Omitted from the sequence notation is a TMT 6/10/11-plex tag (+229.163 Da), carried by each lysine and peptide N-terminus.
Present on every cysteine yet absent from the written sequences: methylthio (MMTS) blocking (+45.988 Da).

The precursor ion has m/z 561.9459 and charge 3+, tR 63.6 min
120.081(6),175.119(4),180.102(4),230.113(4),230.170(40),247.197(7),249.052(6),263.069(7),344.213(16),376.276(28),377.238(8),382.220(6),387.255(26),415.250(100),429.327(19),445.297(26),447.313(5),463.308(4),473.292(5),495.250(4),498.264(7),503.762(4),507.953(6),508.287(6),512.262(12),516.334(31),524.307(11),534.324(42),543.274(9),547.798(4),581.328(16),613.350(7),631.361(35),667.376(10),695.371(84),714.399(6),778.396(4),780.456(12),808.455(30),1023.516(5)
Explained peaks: 376.28 y1, 543.27 y2, 377.24 b1, 524.31 b2, 581.33 b3, 695.37 b4, 808.46 b5, 445.30 y2-H3PO4, 516.33 y3-H3PO4, 631.36 y4-H3PO4, 778.40 y5-H3PO4, 667.38 a4, 780.46 a5, 263.07 int(M[Oxidation]D), 120.08 F immonium, 230.17 whole tag
Leading candidate: FFGNLM[Oxidation]DAS[Phospho]K 99%
Mods: oxidation on M6 and phosphorylation on S9 | Formula: C67[13C]8H117N14[15N]2O23PS | Calculated monoisotopic mass: 1682.8145 Da | Species: Mus musculus | Observed mass: 1682.816 Da

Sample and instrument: Organism(s): Mus musculus. Sample details: strain: C57BL/6J; material: quadriceps muscle; extract: TiO2 phosphopeptide enrichment (acetyl-lysine flow-through); sex: male; mixed groups: young, aged, aged + Corylin, pooled reference. Digestion: trypsin. Mass spectrometer: Orbitrap Fusion Lumos.